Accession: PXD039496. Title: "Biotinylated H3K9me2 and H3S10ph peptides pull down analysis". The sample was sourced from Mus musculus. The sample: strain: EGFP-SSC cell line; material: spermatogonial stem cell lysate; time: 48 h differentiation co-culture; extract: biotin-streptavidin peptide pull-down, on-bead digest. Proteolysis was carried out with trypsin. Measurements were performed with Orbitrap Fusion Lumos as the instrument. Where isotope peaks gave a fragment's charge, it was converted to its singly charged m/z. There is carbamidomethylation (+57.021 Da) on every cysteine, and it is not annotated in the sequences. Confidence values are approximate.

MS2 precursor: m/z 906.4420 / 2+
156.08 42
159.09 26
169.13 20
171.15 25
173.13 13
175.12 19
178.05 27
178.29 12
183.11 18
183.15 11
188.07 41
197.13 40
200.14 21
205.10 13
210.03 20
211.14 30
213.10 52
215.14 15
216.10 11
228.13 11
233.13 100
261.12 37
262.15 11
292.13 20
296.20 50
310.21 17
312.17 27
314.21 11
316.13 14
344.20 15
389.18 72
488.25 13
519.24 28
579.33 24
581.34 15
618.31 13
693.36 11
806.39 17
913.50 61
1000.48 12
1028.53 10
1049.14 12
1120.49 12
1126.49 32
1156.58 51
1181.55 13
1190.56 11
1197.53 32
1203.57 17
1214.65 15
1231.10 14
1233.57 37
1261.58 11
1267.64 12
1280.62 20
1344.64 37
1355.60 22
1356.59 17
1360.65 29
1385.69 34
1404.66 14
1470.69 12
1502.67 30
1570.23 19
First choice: LPVFGTAGCSENPAVVGH, 99%
PTMs: only the fixed ones
Formula: C79H122N22O25S
Monoisotopic mass: 1810.8672 Da
Mass error: +1.2 ppm
Share of listed intensity explained: 25%
Bonds covered: 10 of 17
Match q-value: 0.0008
From protein: Preferentially expressed antigen in melanoma-like protein 1 (Pramel1, Q99MW3)
Termini: one end was not made by the enzyme
Residues whose order the peaks leave open: L1-P2, G5-T6, G8-E11, P13-V15
Interpreted peaks: 213.10: y(2) | 156.08: y(1) | 1233.57: b(12) | 1197.53: y(12) | 1126.49: y(11) | 1502.67: y(15) | 211.14: b(2) | 312.17: y(3) | 579.33: y(6) | 1355.60: y(14) | 310.21: b(3) | 344.20: int PVF | 183.15: a(2) | 693.36: y(7)